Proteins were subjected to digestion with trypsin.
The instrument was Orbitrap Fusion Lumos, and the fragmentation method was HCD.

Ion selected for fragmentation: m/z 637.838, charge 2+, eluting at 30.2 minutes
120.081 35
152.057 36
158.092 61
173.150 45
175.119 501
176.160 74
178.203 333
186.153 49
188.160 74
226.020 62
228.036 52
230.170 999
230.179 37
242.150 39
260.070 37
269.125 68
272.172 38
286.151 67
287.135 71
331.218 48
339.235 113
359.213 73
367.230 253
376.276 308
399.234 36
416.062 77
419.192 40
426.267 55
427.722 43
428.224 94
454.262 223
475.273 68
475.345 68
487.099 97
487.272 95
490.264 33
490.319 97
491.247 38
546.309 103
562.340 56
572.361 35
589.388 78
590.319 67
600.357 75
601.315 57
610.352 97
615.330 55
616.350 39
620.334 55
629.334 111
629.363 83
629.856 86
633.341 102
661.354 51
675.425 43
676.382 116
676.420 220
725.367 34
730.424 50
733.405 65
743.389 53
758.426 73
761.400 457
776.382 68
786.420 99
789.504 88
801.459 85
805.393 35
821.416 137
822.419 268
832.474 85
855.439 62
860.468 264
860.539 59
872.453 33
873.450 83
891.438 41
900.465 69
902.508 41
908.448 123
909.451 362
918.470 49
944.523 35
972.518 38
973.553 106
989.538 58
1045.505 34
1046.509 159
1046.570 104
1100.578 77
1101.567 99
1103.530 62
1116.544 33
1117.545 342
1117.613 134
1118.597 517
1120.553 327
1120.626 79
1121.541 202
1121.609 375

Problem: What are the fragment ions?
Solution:
whole tag: 230.17
y1: 175.12
b1: 367.23
b2: 454.26
y7: 821.42
y8: 908.45
a1: 339.24
y2-17: 287.14
y2-18: 286.15
y1-17: 158.09
a2: 426.27
b4-18: 620.33
b6-18^2: 427.72
immonium F: 120.08
b6: 872.45
y4: 490.26

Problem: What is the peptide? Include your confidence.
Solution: (+229.16)-HSPSFSVER
P(correct): 95%
Looks chimeric with: (+229.16)-GSTASQVLQR (2+), giving b3 475.27, b4 546.31, b5 633.34, y6 730.42, b6 761.40, y7 801.46, b7 860.47, y8 902.51, b8 973.55, y9 989.54